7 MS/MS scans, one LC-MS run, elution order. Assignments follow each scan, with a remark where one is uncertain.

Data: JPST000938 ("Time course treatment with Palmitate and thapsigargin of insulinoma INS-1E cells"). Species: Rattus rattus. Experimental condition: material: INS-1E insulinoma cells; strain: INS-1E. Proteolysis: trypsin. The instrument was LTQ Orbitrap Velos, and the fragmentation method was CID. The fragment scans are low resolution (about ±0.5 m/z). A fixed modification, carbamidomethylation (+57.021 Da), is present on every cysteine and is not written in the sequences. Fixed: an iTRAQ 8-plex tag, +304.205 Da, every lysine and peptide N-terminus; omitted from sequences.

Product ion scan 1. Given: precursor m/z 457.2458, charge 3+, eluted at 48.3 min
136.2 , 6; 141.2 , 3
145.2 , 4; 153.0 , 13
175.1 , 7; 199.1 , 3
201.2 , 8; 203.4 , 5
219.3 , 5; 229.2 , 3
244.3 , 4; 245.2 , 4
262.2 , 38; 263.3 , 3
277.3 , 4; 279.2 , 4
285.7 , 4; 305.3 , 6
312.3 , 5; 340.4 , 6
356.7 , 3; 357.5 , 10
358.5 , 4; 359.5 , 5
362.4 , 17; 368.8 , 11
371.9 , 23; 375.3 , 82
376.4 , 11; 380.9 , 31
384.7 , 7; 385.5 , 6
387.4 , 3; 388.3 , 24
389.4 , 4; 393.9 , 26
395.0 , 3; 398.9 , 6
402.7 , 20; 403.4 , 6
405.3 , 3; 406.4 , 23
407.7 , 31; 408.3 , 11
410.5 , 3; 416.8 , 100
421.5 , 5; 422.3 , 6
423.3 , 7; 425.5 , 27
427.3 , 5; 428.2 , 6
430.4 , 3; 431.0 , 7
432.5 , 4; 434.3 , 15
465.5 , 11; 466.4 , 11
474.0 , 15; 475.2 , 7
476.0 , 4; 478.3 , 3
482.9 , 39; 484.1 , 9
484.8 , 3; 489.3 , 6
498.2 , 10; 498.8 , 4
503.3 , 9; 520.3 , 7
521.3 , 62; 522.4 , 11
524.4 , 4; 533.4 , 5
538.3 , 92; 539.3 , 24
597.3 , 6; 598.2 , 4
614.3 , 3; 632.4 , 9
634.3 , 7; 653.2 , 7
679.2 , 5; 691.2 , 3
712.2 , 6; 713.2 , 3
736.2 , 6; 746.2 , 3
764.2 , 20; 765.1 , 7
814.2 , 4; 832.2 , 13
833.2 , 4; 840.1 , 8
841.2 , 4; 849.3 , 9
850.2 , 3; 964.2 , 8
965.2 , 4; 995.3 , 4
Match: TDLT[Dehydrated]DYLSR
Certainty: highly likely
Mods: dehydration on T4
Error: -2.6 ppm
Cleavages seen: 7 of 8
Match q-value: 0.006
Neutral mass: 1368.716 Da
Peak annotations:
- imm. Y, 136.2
- y1, 175.1
- y2, 262.2
- y6(2+), 368.8
- y3, 375.3
- y3 13C, 376.4
- b1, 406.4
- b5-18(2+), 407.7
- b5(2+), 416.8
- y7(2+), 425.5
- y8-18(2+), 474.0
- y8(2+), 482.9
- b6(2+), 498.2
- b2-18, 503.3
- b2, 521.3
- b2 13C, 522.4
- y4, 538.3
- y4 13C, 539.3
- b3, 634.3
- y7, 849.3
- y7 13C, 850.2

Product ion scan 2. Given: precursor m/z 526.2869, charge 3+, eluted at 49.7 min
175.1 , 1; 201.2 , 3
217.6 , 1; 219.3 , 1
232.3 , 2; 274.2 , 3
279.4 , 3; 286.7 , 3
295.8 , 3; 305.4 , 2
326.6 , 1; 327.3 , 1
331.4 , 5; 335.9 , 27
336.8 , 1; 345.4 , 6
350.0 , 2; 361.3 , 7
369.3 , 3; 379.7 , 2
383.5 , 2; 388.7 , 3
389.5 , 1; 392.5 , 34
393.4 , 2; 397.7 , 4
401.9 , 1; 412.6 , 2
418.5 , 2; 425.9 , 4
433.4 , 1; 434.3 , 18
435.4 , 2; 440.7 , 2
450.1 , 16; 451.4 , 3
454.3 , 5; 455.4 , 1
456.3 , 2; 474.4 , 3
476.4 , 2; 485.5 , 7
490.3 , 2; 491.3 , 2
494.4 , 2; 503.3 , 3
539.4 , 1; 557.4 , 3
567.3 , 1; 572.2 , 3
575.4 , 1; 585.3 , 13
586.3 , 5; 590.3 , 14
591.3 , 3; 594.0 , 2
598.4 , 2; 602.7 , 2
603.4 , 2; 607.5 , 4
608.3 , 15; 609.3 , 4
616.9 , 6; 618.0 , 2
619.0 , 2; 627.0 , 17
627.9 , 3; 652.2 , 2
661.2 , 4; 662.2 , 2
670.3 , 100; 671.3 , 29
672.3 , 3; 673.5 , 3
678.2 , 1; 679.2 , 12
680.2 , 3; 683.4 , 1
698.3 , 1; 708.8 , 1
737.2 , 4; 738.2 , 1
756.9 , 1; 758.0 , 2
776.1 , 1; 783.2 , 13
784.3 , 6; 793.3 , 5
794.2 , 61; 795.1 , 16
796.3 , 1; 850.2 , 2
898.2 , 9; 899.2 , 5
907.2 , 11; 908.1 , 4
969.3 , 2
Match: ESSADILT[Dehydrated]EIGR
Certainty: more likely than not
Could also be: ESSADILTE[Dehydrated]IGR - less likely
Too few site-determining ions to place the modification firmly.
Neutral mass: 1575.839 Da
Peak annotations, assuming the first:
- y6(2+), 335.9
- y7(2+), 392.5
- b1, 434.3
- b1 13C, 435.4
- y8(2+), 450.1
- y11(2+), 572.2
- b3-18, 590.3
- b3-18 13C, 591.3
- b3, 608.3
- b3 13C, 609.3
- b4-18, 661.2
- b4-18 13C, 662.2
- y6, 670.3
- y6 13C, 671.3
- b4, 679.2
- b4 13C, 680.2
- y7, 783.2
- y7 13C, 784.3
- b5, 794.2
- b5 13C, 795.1
- y8, 898.2
- y8 13C, 899.2
- b6, 907.2
- b6 13C, 908.1

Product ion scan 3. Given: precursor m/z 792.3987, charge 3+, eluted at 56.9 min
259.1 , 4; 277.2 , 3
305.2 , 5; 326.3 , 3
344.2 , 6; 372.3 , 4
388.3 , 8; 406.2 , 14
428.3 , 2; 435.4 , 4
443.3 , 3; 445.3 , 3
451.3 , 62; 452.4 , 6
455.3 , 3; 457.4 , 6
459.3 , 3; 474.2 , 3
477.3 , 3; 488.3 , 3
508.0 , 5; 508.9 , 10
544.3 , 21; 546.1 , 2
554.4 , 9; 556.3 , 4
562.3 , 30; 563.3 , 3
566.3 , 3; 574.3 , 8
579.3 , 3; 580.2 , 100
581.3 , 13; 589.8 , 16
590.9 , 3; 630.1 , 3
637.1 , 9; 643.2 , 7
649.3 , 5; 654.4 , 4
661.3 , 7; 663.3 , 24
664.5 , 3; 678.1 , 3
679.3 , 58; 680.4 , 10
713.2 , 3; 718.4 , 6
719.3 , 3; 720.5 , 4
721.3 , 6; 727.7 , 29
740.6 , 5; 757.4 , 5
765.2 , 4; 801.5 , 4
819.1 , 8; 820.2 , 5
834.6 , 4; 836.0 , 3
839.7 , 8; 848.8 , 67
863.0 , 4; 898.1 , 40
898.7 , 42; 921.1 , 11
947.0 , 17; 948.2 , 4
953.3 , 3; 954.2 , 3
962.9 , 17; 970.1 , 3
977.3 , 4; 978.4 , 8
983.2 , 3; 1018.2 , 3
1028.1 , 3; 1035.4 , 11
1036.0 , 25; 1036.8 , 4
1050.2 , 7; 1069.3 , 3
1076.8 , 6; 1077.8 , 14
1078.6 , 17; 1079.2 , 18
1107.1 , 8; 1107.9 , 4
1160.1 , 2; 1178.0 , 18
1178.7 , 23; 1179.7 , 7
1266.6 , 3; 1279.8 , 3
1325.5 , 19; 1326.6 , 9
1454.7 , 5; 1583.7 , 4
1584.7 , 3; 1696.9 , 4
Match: TCD[Dehydrated]GVQCAFEELVEK
Certainty: more likely than not
Could also be: T[Dehydrated]CDGVQCAFEELVEK - less likely
Too few site-determining ions to place the modification firmly.
Neutral mass: 2374.174 Da
Peak annotations, assuming the first:
- b1, 406.2
- y1, 451.3
- y1 13C, 452.4
- b7(2+), 554.4
- y2-18, 562.3
- b2, 566.3
- y2, 580.2
- y2 13C, 581.3
- b8(2+), 589.8
- b9(2+) or b3, 663.3
- y3, 679.3
- y3 13C, 680.4
- b10(2+), 727.7
- b12(2+), 848.8
- b13(2+), 898.7
- b14(2+), 962.9
- b9, 1325.5
- b9 13C, 1326.6
- b10, 1454.7
- b11, 1583.7
- b11 13C, 1584.7
- b12, 1696.9

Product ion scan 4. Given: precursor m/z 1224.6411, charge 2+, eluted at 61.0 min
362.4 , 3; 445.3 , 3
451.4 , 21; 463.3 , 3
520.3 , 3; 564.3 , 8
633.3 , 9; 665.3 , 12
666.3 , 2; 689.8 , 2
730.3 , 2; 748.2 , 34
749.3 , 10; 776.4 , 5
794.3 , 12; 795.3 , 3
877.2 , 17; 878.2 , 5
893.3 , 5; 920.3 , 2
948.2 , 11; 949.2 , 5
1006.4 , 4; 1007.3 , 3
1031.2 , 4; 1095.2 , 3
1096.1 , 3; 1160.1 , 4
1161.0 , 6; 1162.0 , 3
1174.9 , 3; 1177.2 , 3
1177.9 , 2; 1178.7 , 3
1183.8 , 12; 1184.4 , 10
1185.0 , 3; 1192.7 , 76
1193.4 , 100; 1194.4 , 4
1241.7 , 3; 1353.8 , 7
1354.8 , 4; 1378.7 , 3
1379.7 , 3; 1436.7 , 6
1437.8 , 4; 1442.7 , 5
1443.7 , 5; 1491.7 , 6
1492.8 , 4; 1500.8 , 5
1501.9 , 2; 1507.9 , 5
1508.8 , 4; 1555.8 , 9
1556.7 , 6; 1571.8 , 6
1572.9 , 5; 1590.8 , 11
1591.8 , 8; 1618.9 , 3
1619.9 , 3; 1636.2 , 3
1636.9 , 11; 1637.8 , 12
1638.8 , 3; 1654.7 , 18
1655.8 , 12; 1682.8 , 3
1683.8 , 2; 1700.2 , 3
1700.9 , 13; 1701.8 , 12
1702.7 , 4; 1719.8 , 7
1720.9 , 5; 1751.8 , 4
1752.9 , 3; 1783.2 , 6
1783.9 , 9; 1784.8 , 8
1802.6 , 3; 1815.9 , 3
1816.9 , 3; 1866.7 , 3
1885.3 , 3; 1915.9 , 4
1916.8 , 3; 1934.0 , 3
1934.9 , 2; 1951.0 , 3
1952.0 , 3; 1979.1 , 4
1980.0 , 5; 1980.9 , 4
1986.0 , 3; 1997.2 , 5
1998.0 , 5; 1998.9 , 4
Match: GTGLDEAM[Oxidation]EW[Dioxidation]LVETLK
Certainty: about even
Neutral mass: 2447.268 Da
Peak annotations:
- b2-18, 445.3
- y1, 451.4
- b2, 463.3
- b3, 520.3
- y2, 564.3
- b4, 633.3
- y3, 665.3
- y3 13C, 666.3
- b5-18, 730.3
- b5, 748.2
- b5 13C, 749.3
- y4-18, 776.4
- y4, 794.3
- y4 13C, 795.3
- b6, 877.2
- b6 13C, 878.2
- y5, 893.3
- b7, 948.2
- b7 13C, 949.2
- y6, 1006.4
- y6 13C, 1007.3
- y8, 1353.8
- y8 13C, 1354.8
- b10, 1442.7
- b10 13C, 1443.7
- y9, 1500.8
- y9 13C, 1501.9
- b11, 1555.8
- b11 13C, 1556.7
- y10, 1571.8
- y10 13C, 1572.9
- b12-18, 1636.9
- b12, 1654.7
- b12 13C, 1655.8
- y11-18, 1682.8
- y11, 1700.9
- y11 13C, 1701.8
- b13, 1783.9
- b13 13C, 1784.8
- y12, 1815.9
- y12 13C, 1816.9
- b14-18, 1866.7
- y14, 1986.0
- b15, 1998.0
- b15 13C, 1998.9

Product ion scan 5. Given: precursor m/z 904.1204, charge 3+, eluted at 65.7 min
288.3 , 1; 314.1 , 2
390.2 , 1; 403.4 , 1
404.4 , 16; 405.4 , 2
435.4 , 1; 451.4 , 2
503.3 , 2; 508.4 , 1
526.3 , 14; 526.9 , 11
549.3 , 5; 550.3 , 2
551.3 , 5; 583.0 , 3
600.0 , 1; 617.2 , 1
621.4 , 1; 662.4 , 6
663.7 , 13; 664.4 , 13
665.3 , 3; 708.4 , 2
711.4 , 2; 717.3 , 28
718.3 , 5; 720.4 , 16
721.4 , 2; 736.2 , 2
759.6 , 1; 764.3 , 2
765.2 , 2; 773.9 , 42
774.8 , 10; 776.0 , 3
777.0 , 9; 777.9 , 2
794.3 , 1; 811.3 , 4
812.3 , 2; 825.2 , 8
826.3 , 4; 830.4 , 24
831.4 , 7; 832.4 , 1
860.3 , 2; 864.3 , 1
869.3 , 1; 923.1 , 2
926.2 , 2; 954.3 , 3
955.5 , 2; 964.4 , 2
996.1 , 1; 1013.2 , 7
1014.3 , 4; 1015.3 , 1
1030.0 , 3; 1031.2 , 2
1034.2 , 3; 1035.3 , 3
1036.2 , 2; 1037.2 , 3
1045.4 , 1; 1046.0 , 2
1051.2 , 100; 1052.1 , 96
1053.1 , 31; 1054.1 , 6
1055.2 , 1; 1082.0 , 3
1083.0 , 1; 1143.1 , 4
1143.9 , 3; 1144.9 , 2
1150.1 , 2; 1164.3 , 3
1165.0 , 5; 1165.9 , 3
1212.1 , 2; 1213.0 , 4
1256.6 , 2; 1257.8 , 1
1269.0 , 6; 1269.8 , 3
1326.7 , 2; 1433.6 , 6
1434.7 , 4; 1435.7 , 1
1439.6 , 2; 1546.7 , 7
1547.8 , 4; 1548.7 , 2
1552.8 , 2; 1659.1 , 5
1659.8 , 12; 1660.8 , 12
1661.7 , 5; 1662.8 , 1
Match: VFIM[Dioxidation]DSCDELIPEYLNFIR
Certainty: highly likely
Mods: dioxidation on M4
Error: +2.1 ppm
Cleavages seen: 10 of 18
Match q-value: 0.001
Neutral mass: 2709.339 Da
Peak annotations:
- b1, 404.4
- b1 13C, 405.4
- y8(2+), 526.3
- y4, 549.3
- y4 13C, 550.3
- b2, 551.3
- y9(2+), 583.0
- y5, 662.4
- b3, 664.4
- b3 13C, 665.3
- b9(2+), 717.3
- b10(2+), 773.9
- y6, 825.2
- y6 13C, 826.3
- b11(2+), 830.4
- y8, 1051.2
- b17(2+), 1212.1
- b9, 1433.6
- b9 13C, 1434.7
- b10, 1546.7
- b10 13C, 1547.8
- b11, 1659.8
- b11 13C, 1660.8

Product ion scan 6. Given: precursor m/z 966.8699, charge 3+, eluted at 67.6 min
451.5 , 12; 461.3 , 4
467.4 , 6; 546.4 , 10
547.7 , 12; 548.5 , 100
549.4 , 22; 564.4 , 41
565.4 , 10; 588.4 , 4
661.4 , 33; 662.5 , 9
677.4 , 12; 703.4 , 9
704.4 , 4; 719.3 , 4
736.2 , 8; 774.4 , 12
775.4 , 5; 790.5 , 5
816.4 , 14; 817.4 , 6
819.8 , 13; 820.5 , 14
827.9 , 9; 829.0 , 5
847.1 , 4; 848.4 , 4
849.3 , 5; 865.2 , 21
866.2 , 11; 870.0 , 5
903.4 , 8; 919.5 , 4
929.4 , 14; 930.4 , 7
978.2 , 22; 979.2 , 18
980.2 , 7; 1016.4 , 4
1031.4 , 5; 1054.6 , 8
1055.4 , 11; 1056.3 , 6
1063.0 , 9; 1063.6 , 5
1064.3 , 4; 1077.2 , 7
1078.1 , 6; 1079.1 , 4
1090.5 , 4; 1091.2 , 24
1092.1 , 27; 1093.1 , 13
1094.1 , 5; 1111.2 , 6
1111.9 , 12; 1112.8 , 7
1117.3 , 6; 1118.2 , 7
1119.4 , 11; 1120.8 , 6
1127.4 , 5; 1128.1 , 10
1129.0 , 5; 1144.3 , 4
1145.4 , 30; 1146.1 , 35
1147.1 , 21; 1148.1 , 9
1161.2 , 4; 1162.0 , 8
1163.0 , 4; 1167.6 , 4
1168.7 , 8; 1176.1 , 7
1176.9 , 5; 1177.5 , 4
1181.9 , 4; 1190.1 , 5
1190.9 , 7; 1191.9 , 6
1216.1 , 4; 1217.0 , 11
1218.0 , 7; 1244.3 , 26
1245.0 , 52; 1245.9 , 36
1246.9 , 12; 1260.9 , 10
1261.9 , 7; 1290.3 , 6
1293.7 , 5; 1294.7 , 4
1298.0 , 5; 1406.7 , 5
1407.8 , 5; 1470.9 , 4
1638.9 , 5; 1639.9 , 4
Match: ALVDILSEVP[Oxidation]ESM[Oxidation]FQEILPK
Certainty: about even
Could also be: ALVDILSEVPESM[Oxidation]FQEILP[Oxidation]K - less likely
Too few site-determining ions to place the modification firmly.
Neutral mass: 2897.588 Da
Peak annotations, assuming the first:
- y1, 451.5
- a2, 461.3
- y2, 548.5
- y2 13C, 549.4
- b3, 588.4
- y3, 661.4
- y3 13C, 662.5
- b4, 703.4
- b4 13C, 704.4
- y4, 774.4
- y4 13C, 775.4
- b5, 816.4
- b5 13C, 817.4
- y11(2+), 827.9
- y5, 903.4
- b6, 929.4
- b6 13C, 930.4
- b7, 1016.4
- b16(2+), 1063.0
- b17(2+), 1119.4
- b8, 1145.4
- b18(2+), 1176.1
- b9, 1245.0
- b9 13C, 1245.9

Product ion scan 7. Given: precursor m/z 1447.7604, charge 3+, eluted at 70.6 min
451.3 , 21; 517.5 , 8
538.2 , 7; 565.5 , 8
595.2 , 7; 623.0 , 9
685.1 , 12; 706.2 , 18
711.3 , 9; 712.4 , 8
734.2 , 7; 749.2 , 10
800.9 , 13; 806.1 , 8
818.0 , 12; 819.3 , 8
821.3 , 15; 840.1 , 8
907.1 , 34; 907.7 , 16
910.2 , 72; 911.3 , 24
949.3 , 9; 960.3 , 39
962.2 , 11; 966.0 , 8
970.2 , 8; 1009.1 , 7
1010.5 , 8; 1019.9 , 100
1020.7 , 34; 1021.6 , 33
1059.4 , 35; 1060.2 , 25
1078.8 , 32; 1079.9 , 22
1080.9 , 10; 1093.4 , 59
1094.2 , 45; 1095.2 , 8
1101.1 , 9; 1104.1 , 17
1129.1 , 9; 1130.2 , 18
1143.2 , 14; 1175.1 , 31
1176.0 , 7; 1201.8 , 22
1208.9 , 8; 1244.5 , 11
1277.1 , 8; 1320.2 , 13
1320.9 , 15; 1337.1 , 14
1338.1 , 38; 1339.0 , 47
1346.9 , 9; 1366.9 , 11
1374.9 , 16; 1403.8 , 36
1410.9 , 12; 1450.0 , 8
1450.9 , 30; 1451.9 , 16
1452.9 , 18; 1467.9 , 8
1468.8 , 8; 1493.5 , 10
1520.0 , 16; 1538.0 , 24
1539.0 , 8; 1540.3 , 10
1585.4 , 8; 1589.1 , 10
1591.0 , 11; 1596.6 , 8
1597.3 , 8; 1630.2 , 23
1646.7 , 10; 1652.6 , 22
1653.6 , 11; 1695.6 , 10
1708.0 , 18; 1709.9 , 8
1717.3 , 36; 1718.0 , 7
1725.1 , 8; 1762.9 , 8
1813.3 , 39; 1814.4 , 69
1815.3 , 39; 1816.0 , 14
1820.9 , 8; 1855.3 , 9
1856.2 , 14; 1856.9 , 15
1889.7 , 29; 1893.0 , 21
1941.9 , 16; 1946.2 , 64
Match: LVTNEVVDYISGGGFSNVFPQPSYQEEAVAQFLK
Certainty: almost certain
Mods: only the fixed ones
Error: +2.9 ppm
Cleavages seen: 14 of 33
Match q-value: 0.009
Neutral mass: 4340.259 Da
Peak annotations:
- y1, 451.3
- b2, 517.5
- y10(2+), 734.2
- y13(2+), 907.7
- b18(2+), 1078.8
- y17(2+) or b19-18(2+), 1143.2
- b8, 1175.1
- b8 13C, 1176.0
- b9-17 or y9-18, 1320.9
- y21-18(2+), 1337.1
- b9, 1338.1
- y9, 1339.0
- y10-17, 1450.0
- b10, 1450.9
- b10 13C, 1451.9
- b25-18(2+), 1493.5
- b11, 1538.0
- b11 13C, 1539.0
- y11, 1630.2
- y12, 1717.3
- y13, 1814.4
- y13 13C, 1815.3
- b15, 1856.2
- b32(2+), 1889.7
- b33(2+), 1946.2